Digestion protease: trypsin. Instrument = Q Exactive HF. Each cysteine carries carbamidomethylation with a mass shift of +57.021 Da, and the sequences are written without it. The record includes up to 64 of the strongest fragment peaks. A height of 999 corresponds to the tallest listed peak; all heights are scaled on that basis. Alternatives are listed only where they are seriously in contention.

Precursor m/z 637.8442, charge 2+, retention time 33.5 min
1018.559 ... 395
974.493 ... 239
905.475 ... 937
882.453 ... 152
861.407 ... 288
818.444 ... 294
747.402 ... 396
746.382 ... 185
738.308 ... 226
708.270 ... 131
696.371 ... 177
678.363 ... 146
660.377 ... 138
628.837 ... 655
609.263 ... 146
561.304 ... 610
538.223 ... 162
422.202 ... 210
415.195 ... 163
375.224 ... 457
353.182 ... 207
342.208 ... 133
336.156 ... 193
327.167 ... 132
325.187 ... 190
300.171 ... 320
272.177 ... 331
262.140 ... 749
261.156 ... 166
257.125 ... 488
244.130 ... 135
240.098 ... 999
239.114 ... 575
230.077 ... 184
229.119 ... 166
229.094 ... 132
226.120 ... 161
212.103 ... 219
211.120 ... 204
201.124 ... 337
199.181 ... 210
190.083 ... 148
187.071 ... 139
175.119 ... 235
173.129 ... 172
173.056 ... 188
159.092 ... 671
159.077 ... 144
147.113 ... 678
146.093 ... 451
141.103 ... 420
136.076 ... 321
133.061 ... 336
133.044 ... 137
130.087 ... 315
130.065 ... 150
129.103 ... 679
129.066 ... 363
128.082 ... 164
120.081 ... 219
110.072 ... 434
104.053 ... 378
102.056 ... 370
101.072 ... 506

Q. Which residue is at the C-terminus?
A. That is lysine (K).

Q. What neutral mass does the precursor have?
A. Applying (m/z − 1.00728) × 2 yields 1273.674 Da.

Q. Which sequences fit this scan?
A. QQISASVWLDK [very high]

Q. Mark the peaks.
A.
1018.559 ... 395 y9
974.493 ... 239 ?
905.475 ... 937 y8
882.453 ... 152 b8-H2O
861.407 ... 288 ?
818.444 ... 294 y7
747.402 ... 396 y6
746.382 ... 185 ?
738.308 ... 226 ?
708.270 ... 131 ?
696.371 ... 177 b7-H2O
678.363 ... 146 ?
660.377 ... 138 y5
628.837 ... 655 parent-H2O++
609.263 ... 146 ?
561.304 ... 610 y4
538.223 ... 162 ?
422.202 ... 210 ?
415.195 ... 163 int(WLD)
375.224 ... 457 y3
353.182 ... 207 b3-NH3
342.208 ... 133 ?
336.156 ... 193 ?
327.167 ... 132 ?
325.187 ... 190 ?
300.171 ... 320 int(WL)
272.177 ... 331 int(WL-CO)
262.140 ... 749 y2
261.156 ... 166 ?
257.125 ... 488 b2
244.130 ... 135 y2-H2O
240.098 ... 999 b2-NH3
239.114 ... 575 b2-H2O
230.077 ... 184 ?
229.119 ... 166 int(LD)
229.094 ... 132 ?
226.120 ... 161 ?
212.103 ... 219 ?
211.120 ... 204 ?
201.124 ... 337 int(IS)
199.181 ... 210 ?
190.083 ... 148 ?
187.071 ... 139 ?
175.119 ... 235 ?
173.129 ... 172 int(IS-CO)
173.056 ... 188 ?
159.092 ... 671 imm(W)
159.077 ... 144 int(SA)
147.113 ... 678 y1
146.093 ... 451 ?
141.103 ... 420 ?
136.076 ... 321 ?
133.061 ... 336 ?
133.044 ... 137 ?
130.087 ... 315 y1-NH3
130.065 ... 150 ?
129.103 ... 679 y1-H2O
129.066 ... 363 ?
128.082 ... 164 ?
120.081 ... 219 ?
110.072 ... 434 ?
104.053 ... 378 ?
102.056 ... 370 ?
101.072 ... 506 a1